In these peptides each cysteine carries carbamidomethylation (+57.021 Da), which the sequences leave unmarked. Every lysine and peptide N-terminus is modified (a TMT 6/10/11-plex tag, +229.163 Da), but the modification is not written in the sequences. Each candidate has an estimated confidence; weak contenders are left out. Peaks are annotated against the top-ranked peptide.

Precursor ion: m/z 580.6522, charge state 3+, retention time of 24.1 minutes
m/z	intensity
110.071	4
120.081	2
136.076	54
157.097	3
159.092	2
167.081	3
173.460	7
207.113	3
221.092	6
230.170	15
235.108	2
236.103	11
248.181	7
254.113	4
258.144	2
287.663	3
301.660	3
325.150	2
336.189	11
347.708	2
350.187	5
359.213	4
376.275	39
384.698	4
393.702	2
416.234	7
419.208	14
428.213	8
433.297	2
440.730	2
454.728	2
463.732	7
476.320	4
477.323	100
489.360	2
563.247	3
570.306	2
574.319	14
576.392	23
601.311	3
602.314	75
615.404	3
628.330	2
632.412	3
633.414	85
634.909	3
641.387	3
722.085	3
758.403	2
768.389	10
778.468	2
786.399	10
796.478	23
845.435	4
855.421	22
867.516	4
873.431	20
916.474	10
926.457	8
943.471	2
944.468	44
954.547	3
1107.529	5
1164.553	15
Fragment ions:
| m/z | ion |
|---|---|
| 477.323 | y2 |
| 633.414 | y4 |
| 602.314 | b3 |
| 136.076 | Imm-Y |
| 944.468 | b7 |
| 376.275 | y1 |
| 576.392 | y3 |
| 796.478 | y5 |
| 855.421 | b6-H2O |
| 873.431 | b6 |
| 230.170 | tag ion |
| 1164.553 | b9 |
| 574.319 | a3 |
| 768.389 | b5-H2O |
| 916.474 | a7 |
| 786.399 | b5 |
| 926.457 | b7-H2O |
| 416.234 | b2 |
| 221.092 | internal-YG |
| 1107.529 | b8 |
| 845.435 | a6 |
| 867.516 | y6 |
| 359.213 | b1 |
| 954.547 | y7 |
| 207.113 | internal-AY-CO |
| 563.247 | internal-PSSAYG |
| 157.097 | internal-GV |
| 615.404 | y4-H2O |
| 758.403 | a5 |
| 778.468 | y5-H2O |
| 235.108 | internal-AY |
| 258.144 | internal-GVT |
| 159.092 | Imm-W |
Putative IDs:
#1 EGWPSSAYGVTK 99%
Chemical formula: C74[13C]8H124N16[15N]2O23
Calculated mass: 1738.9296 Da
Mass error: +3.0 ppm
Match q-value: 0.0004
Protein match: Carbonyl reductase [NADPH] 1 (CBR1, P16152)
Taxon: Homo sapiens
Measured neutral mass: 1738.935 Da
Residues whose order the peaks leave open: P4-S5

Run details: Taxonomy: Homo sapiens. Protease: trypsin. Tandem mass spectra were obtained on Orbitrap Fusion by means of HCD fragmentation.